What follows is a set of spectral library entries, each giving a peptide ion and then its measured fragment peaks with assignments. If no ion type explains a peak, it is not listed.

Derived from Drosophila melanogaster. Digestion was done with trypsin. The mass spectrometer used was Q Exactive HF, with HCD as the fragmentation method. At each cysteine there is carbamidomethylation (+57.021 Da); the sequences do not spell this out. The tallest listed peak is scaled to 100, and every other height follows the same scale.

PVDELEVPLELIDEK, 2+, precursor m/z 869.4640
129.10, 5 y1-H2O; 147.11, 8 y1; 169.13, 68 a2; 197.13, 30 b2; 215.14, 6 int(EL-CO)
243.13, 9 int(EL); 245.08, 14 int(DE); 258.14, 14 y2-H2O; 276.16, 13 y2; 312.16, 46 b3
340.19, 22 int(PLE); 342.20, 3 int(LEV); 344.15, 2 int(VDE); 358.16, 12 int(DEL); 391.18, 17 y3
413.20, 13 a4; 423.19, 7 b4-H2O; 441.20, 54 b4; 453.27, 24 int(PLEL); 487.20, 13 int(DELE)
504.27, 12 y4; 526.28, 10 a5; 536.27, 2 b5-H2O; 554.28, 18 b5; 566.35, 10 int(PLELI)
617.35, 16 y5; 655.33, 5 a6; 681.38, 21 int(PLELID); 683.32, 31 b6; 746.39, 9 y6
754.40, 3 a7; 782.40, 17 b7; 938.51, 3 y8-H2O; 956.53, 100 y8; 1055.60, 30 y9
1166.63, 3 y10-H2O; 1184.64, 25 y10; 1297.74, 17 y11; 1426.76, 6 y12; 1541.80, 18 y13
Est. probability: 0.99

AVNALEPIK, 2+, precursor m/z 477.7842
70.07, 16 Imm-P; 72.08, 47 Imm-V; 84.04, 2 Imm-E-H2O; 84.08, 7 Imm-K-NH3; 86.10, 40 Imm-L/I
87.06, 8 Imm-N; 102.06, 1 Imm-E; 129.10, 11 y1-H2O; 130.09, 8 y1-NH3; 143.12, 100 a2
147.11, 14 y1; 158.09, 7 int(NA-CO); 171.11, 24 b2; 183.15, 6 int(PI-CO); 186.09, 8 int(NA)
211.15, 6 int(PI); 214.12, 2 int(VN); 243.13, 1 int(LE); 260.20, 4 y2; 285.16, 7 b3
299.17, 7 int(NAL); 339.24, 1 y3-H2O; 356.19, 1 b4; 357.25, 51 y3; 428.21, 4 int(NALE)
468.29, 9 y4-H2O; 486.29, 8 y4; 599.38, 12 y5; 670.42, 8 y6; 767.43, 5 y7-NH3
784.46, 25 y7
Est. probability: 0.99